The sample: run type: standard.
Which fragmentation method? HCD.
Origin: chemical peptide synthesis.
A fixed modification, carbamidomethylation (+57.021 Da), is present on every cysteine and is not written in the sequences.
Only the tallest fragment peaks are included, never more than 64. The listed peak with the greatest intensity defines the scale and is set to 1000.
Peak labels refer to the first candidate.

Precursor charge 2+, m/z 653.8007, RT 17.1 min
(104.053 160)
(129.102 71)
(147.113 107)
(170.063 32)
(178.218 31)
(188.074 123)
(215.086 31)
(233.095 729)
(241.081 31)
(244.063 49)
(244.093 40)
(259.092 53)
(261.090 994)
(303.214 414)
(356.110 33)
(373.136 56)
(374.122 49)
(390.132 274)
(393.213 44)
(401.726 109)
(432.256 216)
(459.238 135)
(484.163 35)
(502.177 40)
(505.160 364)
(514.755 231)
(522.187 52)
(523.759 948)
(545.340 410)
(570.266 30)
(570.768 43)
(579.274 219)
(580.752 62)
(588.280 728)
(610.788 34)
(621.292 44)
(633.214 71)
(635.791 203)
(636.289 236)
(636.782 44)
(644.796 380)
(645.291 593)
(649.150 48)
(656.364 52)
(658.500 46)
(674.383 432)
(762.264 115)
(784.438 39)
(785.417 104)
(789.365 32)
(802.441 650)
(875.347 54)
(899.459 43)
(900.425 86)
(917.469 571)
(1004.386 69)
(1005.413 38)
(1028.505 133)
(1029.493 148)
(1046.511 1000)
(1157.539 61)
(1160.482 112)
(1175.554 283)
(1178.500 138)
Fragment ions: 104.053 is M immonium | 129.102 is y1-H2O | 147.113 is y1 | 233.095 is a2 | 241.081 is internal EE-H2O | 244.093 is internal DQ | 259.092 is internal EE | 261.090 is b2 | 303.214 is y2 | 356.110 is internal EED-H2O | 373.136 is internal EDQ | 374.122 is internal EED | 390.132 is b3 | 393.213 is y6-NH3^2 | 401.726 is y6^2 | 432.256 is y3 | 459.238 is y7^2 | 502.177 is internal EEDQ | 505.160 is b4 | 514.755 is y8-H2O^2 | 523.759 is y8^2 | 545.340 is y4 | 579.274 is y9-H2O^2 | 580.752 is b9^2 | 588.280 is y9^2 | 633.214 is b5 | 644.796 is precursor-H2O^2 | 645.291 is precursor-NH3^2 | 674.383 is y5 | 762.264 is b6 | 784.438 is y6-H2O | 785.417 is y6-NH3 | 802.441 is y6 | 875.347 is b7 | 899.459 is y7-H2O | 917.469 is y7 | 1004.386 is b8 | 1028.505 is y8-H2O | 1029.493 is y8-NH3 | 1046.511 is y8 | 1157.539 is y9-H2O | 1160.482 is b9 | 1175.554 is y9
Best match: MEEDQELERK [99%]
Mods: none
Chemical formula: C52H87N15O22S
Mass error: -0.2 ppm
Observed mass: 1305.587 Da